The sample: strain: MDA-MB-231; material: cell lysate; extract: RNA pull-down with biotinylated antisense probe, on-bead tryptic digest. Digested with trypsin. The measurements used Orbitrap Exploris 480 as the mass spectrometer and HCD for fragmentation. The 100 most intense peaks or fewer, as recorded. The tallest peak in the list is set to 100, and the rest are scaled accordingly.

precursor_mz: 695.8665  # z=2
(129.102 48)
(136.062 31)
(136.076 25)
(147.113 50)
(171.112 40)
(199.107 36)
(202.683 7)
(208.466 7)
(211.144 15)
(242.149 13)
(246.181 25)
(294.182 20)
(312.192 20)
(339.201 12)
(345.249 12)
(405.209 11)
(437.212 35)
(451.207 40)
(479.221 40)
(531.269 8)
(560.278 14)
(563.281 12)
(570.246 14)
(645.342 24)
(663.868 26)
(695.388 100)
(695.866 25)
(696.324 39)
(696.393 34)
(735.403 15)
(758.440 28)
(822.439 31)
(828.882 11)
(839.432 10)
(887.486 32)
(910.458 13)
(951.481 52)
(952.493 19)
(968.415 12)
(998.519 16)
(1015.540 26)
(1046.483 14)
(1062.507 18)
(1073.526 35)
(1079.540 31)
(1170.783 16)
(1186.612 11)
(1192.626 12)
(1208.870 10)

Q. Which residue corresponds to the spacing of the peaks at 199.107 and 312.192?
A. The separation is 113.085, consistent with leucine or isoleucine (L/I) at residue mass 113.084.

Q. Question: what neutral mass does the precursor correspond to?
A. Neutral mass: 1389.718 Da; formula: (m/z − 1.00728) × 2.

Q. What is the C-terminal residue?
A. The residue is lysine (K).

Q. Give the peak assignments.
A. 129.10 y1-H2O, 147.11 y1, 171.11 a2, 199.11 b2, 211.14 internal PL, 242.15 internal LQ, 246.18 y2, 294.18 b3-H2O, 312.19 b3, 339.20 internal PLQ, 345.25 y3, 531.27 y10-H2O++, 645.34 y12++, 663.87 parent-CH4SO++, 695.87 parent++, 735.40 y7, 758.44 y8-CH4SO, 822.44 y8, 887.49 y9-CH4SO, 951.48 y9, 952.49 y9 13C, 1015.54 y10-CH4SO, 1046.48 b10, 1062.51 y10-NH3, 1079.54 y10, 1192.63 y11

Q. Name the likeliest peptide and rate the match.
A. TPLQESATM[Oxidation]AVVK
Est. probability: 0.99

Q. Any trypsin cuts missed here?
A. No, none.

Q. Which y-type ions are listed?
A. y1, y2, y3, y7, y8, y9, y10, y11 and y12.

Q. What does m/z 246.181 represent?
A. Assignment for m/z 246.181: y2, i.e. the last 2 residues (VK), charge 1+.